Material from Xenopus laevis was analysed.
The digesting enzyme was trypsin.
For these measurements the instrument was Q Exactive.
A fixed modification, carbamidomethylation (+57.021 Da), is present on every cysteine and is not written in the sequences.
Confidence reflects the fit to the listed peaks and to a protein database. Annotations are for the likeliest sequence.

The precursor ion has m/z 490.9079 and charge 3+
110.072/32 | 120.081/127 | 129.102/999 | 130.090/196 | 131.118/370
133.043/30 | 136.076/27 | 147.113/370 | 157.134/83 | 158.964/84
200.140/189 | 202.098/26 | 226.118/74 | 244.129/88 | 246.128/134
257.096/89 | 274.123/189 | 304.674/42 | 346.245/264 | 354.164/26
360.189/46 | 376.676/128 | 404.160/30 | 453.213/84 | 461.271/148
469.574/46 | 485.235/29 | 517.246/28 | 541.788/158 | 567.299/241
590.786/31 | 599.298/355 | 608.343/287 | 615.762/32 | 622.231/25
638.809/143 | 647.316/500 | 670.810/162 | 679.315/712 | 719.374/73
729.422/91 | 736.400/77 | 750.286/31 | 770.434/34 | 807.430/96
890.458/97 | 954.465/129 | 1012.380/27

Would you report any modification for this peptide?
Yes, modified as follows: oxidation on M5.

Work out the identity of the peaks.
120.081 -> immonium F | 129.102 -> y1-H2O | 133.043 -> immonium C(cam) | 147.113 -> y1 | 200.140 -> AK internal | 244.129 -> DK internal | 246.128 -> a2 | 274.123 -> b2 | 304.674 -> y5(2+) | 346.245 -> y3 | 360.189 -> y6-NH3(2+) | 404.160 -> CDK internal | 453.213 -> y11(3+) | 461.271 -> y4 | 469.574 -> p-CH4SO(3+) | 485.235 -> p-NH3(3+) | 517.246 -> b4 | 541.788 -> y9(2+) | 567.299 -> y10-CH4SO(2+) | 590.786 -> y10-NH3(2+) | 599.298 -> y10(2+) | 608.343 -> y5 | 647.316 -> y11-CH4SO(2+) | 670.810 -> y11-NH3(2+) | 679.315 -> y11(2+) | 719.374 -> y6-NH3 | 736.400 -> y6 | 807.430 -> y7 | 954.465 -> y8

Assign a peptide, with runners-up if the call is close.
LCDKM(+15.99)AQFDAKK
Confidence: 99%